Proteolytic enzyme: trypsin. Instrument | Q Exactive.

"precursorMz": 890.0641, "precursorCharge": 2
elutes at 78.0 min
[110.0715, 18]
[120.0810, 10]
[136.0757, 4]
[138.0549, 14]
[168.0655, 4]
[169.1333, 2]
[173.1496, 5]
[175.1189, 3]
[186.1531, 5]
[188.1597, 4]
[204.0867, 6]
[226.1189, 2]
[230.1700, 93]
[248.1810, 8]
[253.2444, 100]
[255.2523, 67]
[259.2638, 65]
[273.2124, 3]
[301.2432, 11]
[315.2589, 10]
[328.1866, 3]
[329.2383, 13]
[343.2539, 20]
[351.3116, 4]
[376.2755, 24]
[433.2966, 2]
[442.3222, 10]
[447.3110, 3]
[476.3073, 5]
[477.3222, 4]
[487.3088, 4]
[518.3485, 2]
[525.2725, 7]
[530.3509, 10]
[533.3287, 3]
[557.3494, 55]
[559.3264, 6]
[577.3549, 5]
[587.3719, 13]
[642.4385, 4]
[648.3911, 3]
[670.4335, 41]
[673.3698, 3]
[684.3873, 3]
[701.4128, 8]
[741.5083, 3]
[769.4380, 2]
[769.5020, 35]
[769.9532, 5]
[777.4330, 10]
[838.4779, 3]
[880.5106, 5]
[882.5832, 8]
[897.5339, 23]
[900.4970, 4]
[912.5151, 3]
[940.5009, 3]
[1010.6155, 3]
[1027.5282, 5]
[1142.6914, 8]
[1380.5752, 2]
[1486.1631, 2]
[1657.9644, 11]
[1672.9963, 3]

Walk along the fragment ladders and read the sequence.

The 2+ precursor ion, m/z 890.0641, has neutral mass 1778.114 Da.

y series, read from the C-terminus, starting from water plus a proton (19.018):
y1 376.2755: +357.2577 = K(+229.16)
y2 433.2966: +57.0211 = G
y3 530.3509: +97.0543 = P
y4 587.3719: +57.0210 = G
y5 701.4128: +114.0409 = N
y7 897.5339: +196.1211 = tentatively P + V, order unknown
y8 1010.6155: +113.0816 = L/I
MH+ - last y ion: 768.51 = residues left unassigned

Starting from a proton (1.007), the b series reads from the N-terminus:
b1 343.2539: +342.2466 = L/I with the terminal +229.16
b2 442.3222: +99.0683 = V
b3 557.3494: +115.0272 = D
b4 670.4335: +113.0841 = L/I
b5 769.5020: +99.0685 = V
b6 882.5832: +113.0812 = L/I

These steps get as far as (tmt)-LVDLVL<196.1211>NGPGK(tmt), leaving the gaps open. Read L as L or I.

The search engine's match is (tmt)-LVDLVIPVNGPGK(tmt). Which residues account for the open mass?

PV weighs 196.121, for the gap of 196.1211.
Its calculated mass is 1778.107 Da, and the precursor gives 1778.114.

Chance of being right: 99%
Fragment assignments:
230.1700  whole tag
315.2589  a1+
328.1866  VDL internal
343.2539  b1+
376.2755  y1+
433.2966  y2+
442.3222  b2+
530.3509  y3+
557.3494  b3+
587.3719  y4+
642.4385  a4+
670.4335  b4+
684.3873  y5-NH3+
701.4128  y5+
741.5083  a5+
769.5020  b5+
880.5106  y7-NH3+
882.5832  b6+
897.5339  y7+
1010.6155  y8+